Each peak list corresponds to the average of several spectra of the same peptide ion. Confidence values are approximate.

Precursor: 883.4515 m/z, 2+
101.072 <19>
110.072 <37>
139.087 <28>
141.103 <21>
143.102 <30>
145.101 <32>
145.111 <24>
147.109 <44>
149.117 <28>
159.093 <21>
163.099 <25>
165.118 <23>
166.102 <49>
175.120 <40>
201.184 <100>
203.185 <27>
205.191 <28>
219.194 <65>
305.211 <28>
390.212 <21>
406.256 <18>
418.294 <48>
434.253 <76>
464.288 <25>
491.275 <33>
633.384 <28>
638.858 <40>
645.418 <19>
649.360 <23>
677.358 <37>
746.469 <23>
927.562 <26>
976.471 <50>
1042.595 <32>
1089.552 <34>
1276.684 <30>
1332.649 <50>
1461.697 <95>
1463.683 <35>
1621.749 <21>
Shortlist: {"[iTRAQ8plex]-EGWLGC[Carbamidomethyl]QQIAGSR": 0.99}
Molecular formula: C68[13C]7H120N23[15N]O23S
Explained intensity: 31%
Labelled peaks: 175.120 = y1, 390.212 = y4, 976.471 = y9, 1089.552 = y10, 1332.649 = y12, 434.253 = b1, 491.275 = b2, 677.358 = b3, 406.256 = a1, 649.360 = a3, 101.072 = Q immonium, 159.093 = W immonium, 305.211 = tag ion

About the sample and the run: Sampled organism(s): Escherichia coli. The fragments were produced by HCD.